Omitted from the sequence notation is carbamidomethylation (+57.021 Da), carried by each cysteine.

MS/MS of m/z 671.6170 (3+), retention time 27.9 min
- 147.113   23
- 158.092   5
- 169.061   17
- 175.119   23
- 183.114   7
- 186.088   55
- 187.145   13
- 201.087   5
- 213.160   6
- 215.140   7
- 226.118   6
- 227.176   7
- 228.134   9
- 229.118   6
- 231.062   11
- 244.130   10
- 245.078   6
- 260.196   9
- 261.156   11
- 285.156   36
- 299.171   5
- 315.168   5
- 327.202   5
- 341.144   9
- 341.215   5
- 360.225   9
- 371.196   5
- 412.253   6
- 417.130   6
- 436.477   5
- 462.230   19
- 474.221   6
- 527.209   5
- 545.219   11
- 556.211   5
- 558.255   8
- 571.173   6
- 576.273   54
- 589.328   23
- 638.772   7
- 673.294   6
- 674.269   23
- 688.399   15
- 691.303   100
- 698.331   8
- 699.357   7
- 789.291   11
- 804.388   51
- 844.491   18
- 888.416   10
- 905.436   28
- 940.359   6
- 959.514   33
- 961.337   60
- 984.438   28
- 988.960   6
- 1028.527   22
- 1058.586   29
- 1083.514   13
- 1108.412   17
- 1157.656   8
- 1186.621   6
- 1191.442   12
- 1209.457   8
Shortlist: {"KDEGDEDGDFTIDNGTER": "near certain, 99%"}
Mods: none
Chemical formula: C80H121N23O38
Cleavages seen: 11 of 17
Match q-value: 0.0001
Stretches of unproven order: K1-D2, E3-D5, G8-D9, G15-E17
Labelled peaks: y1-NH3 158.092, y1 175.119, TI-CO internal 187.145, TI internal 215.140, b2-H2O 226.118, ID internal 229.118, b2 244.130, DE internal 245.078, y4 462.230, b5-H2O 527.209, b5 545.219, y5 576.273, y6-H2O 673.294, b6 674.269, y6 691.303, b7 789.291, y7 804.388, y8-NH3 888.416, y8 905.436, b9 961.337, b10 1108.412, b11-H2O 1191.442, b11 1209.457

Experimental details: Digestion: trypsin. Dissociation method: HCD.